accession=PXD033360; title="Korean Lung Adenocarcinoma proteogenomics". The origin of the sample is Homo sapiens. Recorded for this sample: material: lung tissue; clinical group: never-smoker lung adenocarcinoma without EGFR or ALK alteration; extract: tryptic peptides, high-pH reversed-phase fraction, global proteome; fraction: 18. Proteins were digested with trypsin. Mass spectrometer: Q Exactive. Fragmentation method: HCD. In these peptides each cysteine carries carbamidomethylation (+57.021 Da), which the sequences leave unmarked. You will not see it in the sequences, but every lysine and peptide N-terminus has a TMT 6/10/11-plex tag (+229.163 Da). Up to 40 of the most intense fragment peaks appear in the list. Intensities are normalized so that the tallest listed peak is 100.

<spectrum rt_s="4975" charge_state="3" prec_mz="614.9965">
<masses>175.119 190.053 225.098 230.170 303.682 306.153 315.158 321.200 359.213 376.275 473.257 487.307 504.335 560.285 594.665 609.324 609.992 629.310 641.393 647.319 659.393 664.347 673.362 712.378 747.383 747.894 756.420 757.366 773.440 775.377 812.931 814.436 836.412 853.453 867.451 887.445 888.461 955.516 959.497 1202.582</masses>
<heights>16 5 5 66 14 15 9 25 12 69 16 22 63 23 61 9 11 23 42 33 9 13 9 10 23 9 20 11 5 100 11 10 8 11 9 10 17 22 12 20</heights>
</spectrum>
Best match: ENSSQIAQDHQK [99%]
Modified residues: only the fixed ones; Formula: C71[13C]8H129N21[15N]2O27; Precursor mass error: +2.1 ppm; Matched intensity: 73%; Cleavages seen: 11 of 11; Protein match: Tyrosine-protein kinase BAZ1B (BAZ1B, Q9UIG0); Organism: Homo sapiens; Observed mass: 1841.968 Da
Peak labels: intact tag at 230.170, y3²⁺ at 321.200, b1 at 359.213, y1 at 376.275, b2 at 473.257, y2-NH3 at 487.307, y2 at 504.335, b3 at 560.285, p-NH3³⁺ at 609.324, b4-H2O at 629.310, y3 at 641.393, b4 at 647.319, a5 at 747.383, y4 at 756.420, b5-H2O at 757.366, b5 at 775.377, y5-NH3 at 867.451, b6 at 888.461, y6 at 955.516, b7 at 959.497, b9 at 1202.582